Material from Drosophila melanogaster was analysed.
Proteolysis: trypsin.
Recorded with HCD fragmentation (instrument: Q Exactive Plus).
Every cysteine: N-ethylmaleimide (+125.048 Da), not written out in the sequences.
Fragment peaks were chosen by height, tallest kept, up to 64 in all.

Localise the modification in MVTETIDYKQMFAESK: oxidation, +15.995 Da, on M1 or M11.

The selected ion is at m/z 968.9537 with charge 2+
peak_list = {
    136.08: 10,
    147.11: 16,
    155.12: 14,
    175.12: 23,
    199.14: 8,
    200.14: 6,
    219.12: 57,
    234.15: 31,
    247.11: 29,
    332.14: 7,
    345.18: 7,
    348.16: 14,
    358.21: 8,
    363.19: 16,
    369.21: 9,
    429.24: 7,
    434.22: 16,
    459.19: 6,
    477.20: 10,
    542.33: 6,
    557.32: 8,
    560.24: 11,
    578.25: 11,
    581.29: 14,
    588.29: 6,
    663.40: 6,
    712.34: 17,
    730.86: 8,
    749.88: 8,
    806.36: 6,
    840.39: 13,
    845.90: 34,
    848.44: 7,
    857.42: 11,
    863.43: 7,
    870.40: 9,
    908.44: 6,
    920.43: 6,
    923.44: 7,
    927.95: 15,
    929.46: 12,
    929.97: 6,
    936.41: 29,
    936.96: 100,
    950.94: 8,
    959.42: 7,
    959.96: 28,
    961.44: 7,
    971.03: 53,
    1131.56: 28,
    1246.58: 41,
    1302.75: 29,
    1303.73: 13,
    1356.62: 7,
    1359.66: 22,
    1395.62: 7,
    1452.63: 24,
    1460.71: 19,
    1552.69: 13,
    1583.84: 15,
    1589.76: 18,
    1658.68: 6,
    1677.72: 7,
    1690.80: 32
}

The modification must be on M1, not on M11, to fit y14++ at 845.90, y10 at 1246.58 and y14 at 1690.80. Site assignment: M1 (M(ox)VTETIDYKQMFAESK).

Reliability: almost certain
Peak annotations: immonium Y = 136.08, y1 = 147.11, a2 = 219.12, y2 = 234.15, b2 = 247.11, int(TET) = 332.14, y3-H2O = 345.18, b3 = 348.16, y3 = 363.19, y4 = 434.22, b4-H2O = 459.19, b4 = 477.20, b5-H2O = 560.24, b5 = 578.25, y5 = 581.29, y6 = 712.34, y12++ = 730.86, b7 = 806.36, y7 = 840.39, y14++ = 845.90, prec-CH4SO++ = 936.96, prec-H2O++ = 959.96, y9 = 1131.56, y10 = 1246.58, b11 = 1356.62, y11 = 1359.66, y12 = 1460.71, y13 = 1589.76, y14 = 1690.80